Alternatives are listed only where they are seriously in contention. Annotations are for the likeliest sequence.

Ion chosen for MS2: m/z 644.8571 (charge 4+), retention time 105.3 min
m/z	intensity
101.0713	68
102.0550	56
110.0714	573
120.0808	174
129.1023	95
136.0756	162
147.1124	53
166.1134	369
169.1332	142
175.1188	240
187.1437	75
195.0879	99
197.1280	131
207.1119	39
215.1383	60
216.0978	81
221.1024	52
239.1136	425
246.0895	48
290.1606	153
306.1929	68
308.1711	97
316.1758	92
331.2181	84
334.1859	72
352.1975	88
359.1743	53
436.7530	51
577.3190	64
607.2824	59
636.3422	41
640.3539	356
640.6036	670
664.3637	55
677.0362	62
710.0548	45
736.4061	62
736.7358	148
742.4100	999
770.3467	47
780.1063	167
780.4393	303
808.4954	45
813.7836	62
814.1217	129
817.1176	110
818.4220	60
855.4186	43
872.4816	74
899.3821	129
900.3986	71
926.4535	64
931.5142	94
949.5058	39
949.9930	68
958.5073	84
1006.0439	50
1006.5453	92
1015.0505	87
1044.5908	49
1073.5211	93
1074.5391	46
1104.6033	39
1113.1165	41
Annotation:
- y1 +R, 175.1188
- y2 +R, 331.2181
- y2²⁺, 166.1134
- y13²⁺, 742.4100
- y15³⁺ +FV, 577.3190
- y17²⁺ +GE, 958.5073
- y18²⁺ +L, 1015.0505
- y18³⁺, 677.0362
- y19³⁺ +V, 710.0548
- y20²⁺ +P, 1113.1165
- y21³⁺ +I, 780.1063
- y22³⁺ +T, 813.7836
- b2 +HT, 239.1136
- b3 +I, 352.1975
- y17-H2O²⁺, 949.5058
- y17-NH3²⁺, 949.9930
- y18-H2O²⁺, 1006.0439
- y20-NH3²⁺, 1104.6033
- b2-H2O, 221.1024
- b3-H2O, 334.1859
- precursor-H2O⁴⁺, 640.3539
- precursor-NH3⁴⁺, 640.6036
- int(PV-CO), 169.1332
- int(TI-CO), 187.1437
- int(PV), 197.1280
- int(TI), 215.1383
- Q immonium, 101.0713
- E immonium, 102.0550
- H immonium, 110.0714
- F immonium, 120.0808
- y21³⁺+i, 780.4393
- y22³⁺+i, 814.1217
- y18-H2O²⁺+i, 1006.5453
Ranking:
  HTIPVLGEFVSRPVNIAQATDRR (confidence 90%)
Modified residues: none
Elemental formula: C113H186N36O33
Mass error: +0.4 ppm
Intensity explained: 71%
Bonds covered: 10 of 22
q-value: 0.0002
Protein's organism: Mus musculus
Stretches of unproven order: G7-E8, F9-V10, S11-D21

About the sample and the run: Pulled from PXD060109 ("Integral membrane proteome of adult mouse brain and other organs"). Organism: Mus musculus. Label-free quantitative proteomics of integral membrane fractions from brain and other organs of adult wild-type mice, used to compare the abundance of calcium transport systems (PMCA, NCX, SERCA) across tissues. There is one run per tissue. The sample: genotype: wild type; material: intestine; extract: integral membrane fraction (carbonate-extracted); time: adult. Digested with trypsin.